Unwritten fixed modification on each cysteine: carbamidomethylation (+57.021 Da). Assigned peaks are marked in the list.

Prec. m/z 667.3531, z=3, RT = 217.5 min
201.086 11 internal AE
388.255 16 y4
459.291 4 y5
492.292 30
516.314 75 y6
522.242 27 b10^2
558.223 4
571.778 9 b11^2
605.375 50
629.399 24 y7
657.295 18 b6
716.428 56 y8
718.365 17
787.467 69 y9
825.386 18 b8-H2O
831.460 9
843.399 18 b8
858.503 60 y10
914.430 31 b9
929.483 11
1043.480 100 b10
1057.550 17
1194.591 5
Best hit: SFDHAVSVAEVAASIGAGLAK
Estimated confidence: firm
Mods: none
Formula: C88H142N24O29
Share of listed intensity explained: 79%
Bond coverage: 11 of 20
Organism: Pseudomonas putida
Residues the ladder does not order: S1-V6, S7-V8, G18-K21
Likely co-fragmented peptide: HGLALLLGSTANDVLHGAPCDVLAVR/4 at m/z 668.11, with 492.292 = b5, 605.375 = b6, 929.483 = y8, 1057.550 = y10

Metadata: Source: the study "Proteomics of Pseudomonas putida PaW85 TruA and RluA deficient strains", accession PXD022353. Organism: Pseudomonas putida KT2440. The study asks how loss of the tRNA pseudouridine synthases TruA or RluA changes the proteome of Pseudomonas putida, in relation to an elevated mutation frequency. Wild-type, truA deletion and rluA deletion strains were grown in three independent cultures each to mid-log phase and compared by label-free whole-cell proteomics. Proteins were subjected to digestion with trypsin. Run on LTQ Orbitrap XL.